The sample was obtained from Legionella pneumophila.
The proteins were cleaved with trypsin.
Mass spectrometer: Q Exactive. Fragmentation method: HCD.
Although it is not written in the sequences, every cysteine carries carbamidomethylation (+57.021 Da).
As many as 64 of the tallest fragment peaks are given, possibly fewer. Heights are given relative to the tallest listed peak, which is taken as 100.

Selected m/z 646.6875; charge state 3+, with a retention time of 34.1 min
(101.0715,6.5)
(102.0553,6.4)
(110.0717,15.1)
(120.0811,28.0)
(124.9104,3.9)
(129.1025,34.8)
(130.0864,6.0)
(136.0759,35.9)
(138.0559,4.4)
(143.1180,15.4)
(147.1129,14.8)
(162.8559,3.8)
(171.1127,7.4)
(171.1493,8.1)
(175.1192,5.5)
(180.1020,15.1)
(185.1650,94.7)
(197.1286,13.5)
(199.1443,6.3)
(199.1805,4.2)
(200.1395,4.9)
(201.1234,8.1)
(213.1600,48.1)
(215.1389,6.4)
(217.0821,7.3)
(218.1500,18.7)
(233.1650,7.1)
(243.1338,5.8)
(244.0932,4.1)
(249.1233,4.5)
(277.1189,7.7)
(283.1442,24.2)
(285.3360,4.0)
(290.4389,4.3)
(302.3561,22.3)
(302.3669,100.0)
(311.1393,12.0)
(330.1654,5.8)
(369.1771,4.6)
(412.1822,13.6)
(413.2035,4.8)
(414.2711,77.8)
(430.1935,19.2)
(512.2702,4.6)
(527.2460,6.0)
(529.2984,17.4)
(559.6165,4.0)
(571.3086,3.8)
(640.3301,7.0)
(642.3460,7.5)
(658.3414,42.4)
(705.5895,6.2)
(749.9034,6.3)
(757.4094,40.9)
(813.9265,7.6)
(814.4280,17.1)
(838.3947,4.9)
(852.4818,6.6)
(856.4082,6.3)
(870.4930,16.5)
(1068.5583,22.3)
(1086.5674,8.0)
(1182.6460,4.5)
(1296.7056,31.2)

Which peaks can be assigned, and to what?
102.0553 imm(E) | 129.1025 y1-18 | 130.0864 y1-17 | 143.1180 internal VA-28 | 147.1129 y1 | 171.1127 internal VA | 185.1650 a2 | 197.1286 internal PV | 200.1395 y2-18 | 201.1234 y2-17 | 213.1600 b2 | 215.1389 internal EL-28 | 217.0821 internal SE | 218.1500 y2 | 243.1338 internal EL | 330.1654 internal ISE | 414.2711 y4 | 430.1935 internal DDKA | 512.2702 y5-17 | 529.2984 y5 | 571.3086 b5 | 640.3301 y6-18 | 642.3460 b6 | 658.3414 y6 | 757.4094 y7 | 852.4818 b8 | 870.4930 y8 | 1068.5583 b10 | 1086.5674 y10 | 1296.7056 y12

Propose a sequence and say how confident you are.
IVDDKAPISELVEDPVAK
Confidence: near certain, 99%

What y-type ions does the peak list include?
y1, y2, y4, y5, y6, y7, y8, y10 and y12.